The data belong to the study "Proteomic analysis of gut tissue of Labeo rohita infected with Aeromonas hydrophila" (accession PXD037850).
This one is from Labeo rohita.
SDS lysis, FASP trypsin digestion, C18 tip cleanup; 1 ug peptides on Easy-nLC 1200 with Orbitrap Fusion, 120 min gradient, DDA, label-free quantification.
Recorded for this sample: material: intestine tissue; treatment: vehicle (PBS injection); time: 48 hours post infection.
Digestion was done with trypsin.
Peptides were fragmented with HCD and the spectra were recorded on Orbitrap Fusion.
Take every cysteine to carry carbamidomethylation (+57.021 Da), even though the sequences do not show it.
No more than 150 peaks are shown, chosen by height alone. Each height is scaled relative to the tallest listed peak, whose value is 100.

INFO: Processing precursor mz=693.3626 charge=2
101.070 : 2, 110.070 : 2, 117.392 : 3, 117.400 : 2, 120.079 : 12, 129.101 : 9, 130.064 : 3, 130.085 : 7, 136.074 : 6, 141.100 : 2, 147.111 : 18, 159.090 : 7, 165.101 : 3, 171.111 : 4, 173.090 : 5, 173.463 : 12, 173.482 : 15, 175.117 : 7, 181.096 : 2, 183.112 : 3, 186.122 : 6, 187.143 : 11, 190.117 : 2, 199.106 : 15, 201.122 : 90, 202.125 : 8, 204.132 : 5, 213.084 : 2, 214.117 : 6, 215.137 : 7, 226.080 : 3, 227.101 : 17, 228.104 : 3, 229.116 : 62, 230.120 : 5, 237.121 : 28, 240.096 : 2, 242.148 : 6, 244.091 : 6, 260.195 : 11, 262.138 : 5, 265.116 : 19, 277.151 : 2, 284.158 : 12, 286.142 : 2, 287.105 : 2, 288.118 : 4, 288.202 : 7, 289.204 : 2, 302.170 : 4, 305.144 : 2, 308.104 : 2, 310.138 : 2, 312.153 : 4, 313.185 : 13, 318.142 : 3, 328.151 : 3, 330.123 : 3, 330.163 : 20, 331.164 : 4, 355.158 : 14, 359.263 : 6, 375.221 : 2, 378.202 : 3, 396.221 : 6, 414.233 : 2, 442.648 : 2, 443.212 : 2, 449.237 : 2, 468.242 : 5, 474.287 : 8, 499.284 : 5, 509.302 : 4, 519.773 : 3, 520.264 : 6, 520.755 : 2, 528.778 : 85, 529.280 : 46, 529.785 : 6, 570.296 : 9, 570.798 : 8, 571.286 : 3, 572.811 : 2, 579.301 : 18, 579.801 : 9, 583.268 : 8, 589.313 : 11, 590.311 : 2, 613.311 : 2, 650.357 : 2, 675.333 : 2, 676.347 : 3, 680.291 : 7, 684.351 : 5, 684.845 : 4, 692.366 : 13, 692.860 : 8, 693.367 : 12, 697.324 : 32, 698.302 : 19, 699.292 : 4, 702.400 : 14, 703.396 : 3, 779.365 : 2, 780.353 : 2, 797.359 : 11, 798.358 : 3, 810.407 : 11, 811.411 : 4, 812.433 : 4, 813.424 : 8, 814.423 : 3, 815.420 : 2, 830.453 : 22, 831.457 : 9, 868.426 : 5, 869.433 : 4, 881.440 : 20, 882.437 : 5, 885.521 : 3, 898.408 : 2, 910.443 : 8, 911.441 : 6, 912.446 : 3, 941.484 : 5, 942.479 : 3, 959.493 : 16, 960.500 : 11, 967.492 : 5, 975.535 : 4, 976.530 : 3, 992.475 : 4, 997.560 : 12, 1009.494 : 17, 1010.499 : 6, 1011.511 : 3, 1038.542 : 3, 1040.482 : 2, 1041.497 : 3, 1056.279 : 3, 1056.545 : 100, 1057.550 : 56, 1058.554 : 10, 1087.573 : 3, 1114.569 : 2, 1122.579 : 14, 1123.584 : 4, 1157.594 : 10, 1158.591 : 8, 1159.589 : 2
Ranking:
1. DLTPEQLDDVLK - confident
Modified residues: none; Elemental formula: C60H100N14O23; Neutral mass: 1384.711 Da; Residues whose order the peaks leave open: D1-L2
Assigned peaks:
y1 147.111
y2 260.195
y3 359.263
y4 474.287
y5 589.313
y6 702.400
y7 830.453
y8 959.493
y9 1056.545
y9(2+) 528.778
y10 1157.594
y10(2+) 579.301
b2 229.116
b3 330.163
y1-H2O 129.101
y1-NH3 130.085
y7-NH3 813.424
y8-H2O 941.484
y9-H2O 1038.542
y9-H2O(2+) 519.773
y9-NH3(2+) 520.264
y10-H2O(2+) 570.296
b3-H2O 312.153
a2 201.122
a3 302.170
p-H2O(2+) 684.351
int TP-CO 171.111
int TP-H2O 181.096
int LT-CO 187.143
int TP 199.106
int LT 215.137
int PE 227.101
int QL 242.148
int PEQ 355.158
int LDDV 443.212
int PEQL 468.242
int PEQLD 583.268
immonium Q 101.070
a2 isotope 202.125
int PE isotope 228.104
b2 isotope 230.120
b3 isotope 331.164
y9(2+) isotope 529.280
y9(2+) 2nd isotope 529.785
y10-H2O(2+) isotope 570.798
y10(2+) isotope 579.801
y5 isotope 590.311
y7-NH3 isotope 814.423
y7-NH3 2nd isotope 815.420
y7 isotope 831.457
y8 isotope 960.500
y9 isotope 1057.550
y9 2nd isotope 1058.554
y10 isotope 1158.591
y10 2nd isotope 1159.589
Probably mixed in: TYLQALPYFDR, charge 2, m/z 693.86; its peaks: y1 175.117, b2 265.116, b3 378.202, y5 697.324, y6 810.407, y7 881.440, y8 1009.494, y9 1122.579